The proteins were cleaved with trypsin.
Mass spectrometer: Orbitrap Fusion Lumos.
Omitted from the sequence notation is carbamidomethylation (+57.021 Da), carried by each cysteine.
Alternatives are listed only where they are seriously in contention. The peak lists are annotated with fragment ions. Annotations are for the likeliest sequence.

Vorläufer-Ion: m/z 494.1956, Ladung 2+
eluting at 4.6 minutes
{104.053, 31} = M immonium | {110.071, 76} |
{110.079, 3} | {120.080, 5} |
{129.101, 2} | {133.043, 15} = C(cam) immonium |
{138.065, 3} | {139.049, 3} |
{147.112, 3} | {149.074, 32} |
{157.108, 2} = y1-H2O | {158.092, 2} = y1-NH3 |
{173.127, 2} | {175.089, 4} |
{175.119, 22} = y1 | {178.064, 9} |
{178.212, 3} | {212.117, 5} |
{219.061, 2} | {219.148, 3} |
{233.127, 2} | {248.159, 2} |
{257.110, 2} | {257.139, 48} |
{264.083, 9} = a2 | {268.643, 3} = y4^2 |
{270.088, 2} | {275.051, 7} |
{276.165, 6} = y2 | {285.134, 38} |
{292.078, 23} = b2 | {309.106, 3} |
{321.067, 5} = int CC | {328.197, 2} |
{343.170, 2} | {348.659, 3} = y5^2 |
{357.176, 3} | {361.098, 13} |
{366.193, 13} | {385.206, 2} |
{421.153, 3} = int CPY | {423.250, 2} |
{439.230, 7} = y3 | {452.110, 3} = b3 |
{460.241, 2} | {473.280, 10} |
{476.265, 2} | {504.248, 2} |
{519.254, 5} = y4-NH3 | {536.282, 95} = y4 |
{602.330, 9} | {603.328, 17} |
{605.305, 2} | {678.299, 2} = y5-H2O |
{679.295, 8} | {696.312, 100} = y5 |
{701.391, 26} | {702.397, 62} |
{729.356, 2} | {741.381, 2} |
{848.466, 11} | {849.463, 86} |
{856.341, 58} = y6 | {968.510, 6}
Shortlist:
  MCCPYTR: very high, 99%
Modified residues: only the fixed ones | Calculated mass: 986.3772 Da | Matched intensity: 42% | Residues whose order the peaks leave open: none